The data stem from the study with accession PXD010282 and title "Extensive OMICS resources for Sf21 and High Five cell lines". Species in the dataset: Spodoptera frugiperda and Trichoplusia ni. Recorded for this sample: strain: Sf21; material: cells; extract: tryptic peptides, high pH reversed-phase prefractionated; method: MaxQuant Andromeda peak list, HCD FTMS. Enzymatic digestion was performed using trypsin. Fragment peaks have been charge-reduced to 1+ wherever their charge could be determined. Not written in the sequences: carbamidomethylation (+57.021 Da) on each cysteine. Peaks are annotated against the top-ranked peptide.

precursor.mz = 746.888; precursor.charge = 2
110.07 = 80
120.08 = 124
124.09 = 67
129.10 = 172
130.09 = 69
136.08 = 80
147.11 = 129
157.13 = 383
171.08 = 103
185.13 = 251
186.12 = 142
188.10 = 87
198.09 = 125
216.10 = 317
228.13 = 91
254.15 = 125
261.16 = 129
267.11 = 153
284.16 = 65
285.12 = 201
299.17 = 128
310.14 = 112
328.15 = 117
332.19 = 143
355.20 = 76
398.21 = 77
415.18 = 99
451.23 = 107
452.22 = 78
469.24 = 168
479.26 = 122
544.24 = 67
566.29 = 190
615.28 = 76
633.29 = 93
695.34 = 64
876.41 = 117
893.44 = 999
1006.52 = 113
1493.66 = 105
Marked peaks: y1 +K (147.11), y2 +N (261.16), y3 +A (332.19), y4 +F (479.26), y5 +S (566.29), y6 +E (695.34), y8 +PT (893.44), y9 +I (1006.52), b2 +AL (185.13), b3 +N (299.17), y1-H2O (129.10), y1-NH3 (130.09), y8-NH3 (876.41), b5-H2O (469.24), a2 (157.13), internal NT-CO (188.10), internal NT-H2O (198.09), internal NT (216.10), internal LN (228.13), internal PTE-H2O (310.14), internal PTE (328.15), internal PTES (415.18), internal PTESFA (633.29), immonium F (120.08)
Proposed peptide: ALNTSIPTESFANK
Match confidence: 99%
Chemical formula: C65H105N17O23
Monoisotopic mass: 1491.7569 Da
Explained intensity: 73%
Source protein: Protein MIX23 (LOC118268266, A0A2H1WUR8)
Order not fixed by the main ion series: A1-L2, T4-S5, P7-T8